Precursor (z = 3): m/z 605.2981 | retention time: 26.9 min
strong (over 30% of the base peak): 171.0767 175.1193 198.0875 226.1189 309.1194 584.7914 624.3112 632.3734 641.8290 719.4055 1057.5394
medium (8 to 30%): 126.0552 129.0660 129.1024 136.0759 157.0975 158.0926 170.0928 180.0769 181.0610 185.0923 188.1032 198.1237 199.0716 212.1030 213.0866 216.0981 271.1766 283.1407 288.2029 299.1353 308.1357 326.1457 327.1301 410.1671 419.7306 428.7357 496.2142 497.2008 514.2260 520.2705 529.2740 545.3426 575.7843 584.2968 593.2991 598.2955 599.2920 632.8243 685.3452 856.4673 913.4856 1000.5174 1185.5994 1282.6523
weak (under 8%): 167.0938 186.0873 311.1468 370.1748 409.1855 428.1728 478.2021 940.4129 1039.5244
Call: QSQTSPQGSGHSSGSILR, 0.99
Elemental formula: C72H120N26O29
Monoisotopic mass: 1812.8715 Da
Bond coverage: 13 of 17
Source protein: Chemotaxis protein CheA (cheA, F7IW68)
Protein positions: 326-343
Precursor neutral mass: 1812.872 Da
Residues the ladder does not order: Q1-S2, Q3-T4, G14-I16
Ions assigned:
- 175.1193: y1
- 288.2029: y2
- 545.3426: y5
- 632.3734: y6
- 719.4055: y7
- 856.4673: y8
- 428.7357: y8²⁺
- 913.4856: y9
- 1000.5174: y10
- 1057.5394: y11
- 529.2740: y11²⁺
- 1185.5994: y12
- 593.2991: y12²⁺
- 1282.6523: y13
- 641.8290: y13²⁺
- 685.3452: y14²⁺
- 216.0981: b2
- 158.0926: y1-NH3
- 271.1766: y2-NH3
- 419.7306: y8-H2O²⁺
- 1039.5244: y11-H2O
- 520.2705: y11-H2O²⁺
- 584.2968: y12-H2O²⁺
- 584.7914: y12-NH3²⁺
- 632.8243: y13-H2O²⁺
- 198.0875: b2-H2O
- 199.0716: b2-NH3
- 326.1457: b3-H2O
- 327.1301: b3-NH3
- 514.2260: b5-H2O
- 940.4129: b10-H2O
- 188.1032: a2
- 599.2920: prec-H2O³⁺
- 157.0975: internal SP-CO
- 185.0923: internal SP
- 186.0873: internal QG
- 198.1237: internal PQ-CO
- 226.1189: internal PQ
- 283.1407: internal PQG
- 370.1748: internal SPQG

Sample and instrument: Sampled organism(s): Treponema denticola ATCC 35405. Sample details: strain: ATCC 35405. The proteins were cleaved with trypsin. Fragmentation: HCD; instrument: Q Exactive.